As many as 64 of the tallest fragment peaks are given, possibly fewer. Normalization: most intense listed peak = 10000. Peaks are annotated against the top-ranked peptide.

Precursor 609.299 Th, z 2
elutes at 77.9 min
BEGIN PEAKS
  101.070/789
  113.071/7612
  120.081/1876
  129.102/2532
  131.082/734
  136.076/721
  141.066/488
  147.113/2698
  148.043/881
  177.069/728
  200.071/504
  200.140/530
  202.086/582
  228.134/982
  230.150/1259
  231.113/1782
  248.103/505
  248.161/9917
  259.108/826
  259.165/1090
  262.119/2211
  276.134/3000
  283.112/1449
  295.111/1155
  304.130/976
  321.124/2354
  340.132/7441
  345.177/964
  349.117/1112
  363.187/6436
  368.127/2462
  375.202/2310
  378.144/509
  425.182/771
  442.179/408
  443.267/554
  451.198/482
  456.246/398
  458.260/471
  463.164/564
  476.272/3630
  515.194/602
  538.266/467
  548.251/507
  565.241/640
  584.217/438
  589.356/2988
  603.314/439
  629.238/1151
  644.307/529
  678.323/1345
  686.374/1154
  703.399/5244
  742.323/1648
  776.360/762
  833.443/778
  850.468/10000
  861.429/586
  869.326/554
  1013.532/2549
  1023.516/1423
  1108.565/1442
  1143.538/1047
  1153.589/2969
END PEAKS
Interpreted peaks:
147.11  y1 +K
248.16  y2 +T
363.19  y3 +D
476.27  y4 +I
589.36  y5 +L
703.40  y6 +N
850.47  y7 +F
1013.53  y8 +Y
368.13  b2 +(+57.02)-M(+15.99)Y
515.19  b3 +F
629.24  b4 +N
742.32  b5 +L
129.10  y1-H2O
230.15  y2-H2O
345.18  y3-H2O
458.26  y4-H2O
686.37  y6-NH3
833.44  y7-NH3
304.13  b2-CH4SO
451.20  b3-CH4SO
565.24  b4-CH4SO
678.32  b5-CH4SO
177.07  a1
340.13  a2
200.14  int. NL-CO
228.13  int. NL
262.12  int. FN
375.20  int. FNL
425.18  int. YFN
456.25  int. NLID
538.27  int. YFNL
120.08  imm F
136.08  imm Y
Candidate sequences:
- (+57.02)-M(+15.99)YFNLIDTK | 0.90
Calculated mass: 1216.5798 Da
Intensity explained: 68%
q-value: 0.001
Measured neutral mass: 1216.583 Da

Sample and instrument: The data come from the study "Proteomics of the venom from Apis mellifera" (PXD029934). The origin of the sample is Apis mellifera. The digest was prepared with trypsin. Acquisition was done on Q Exactive HF-X.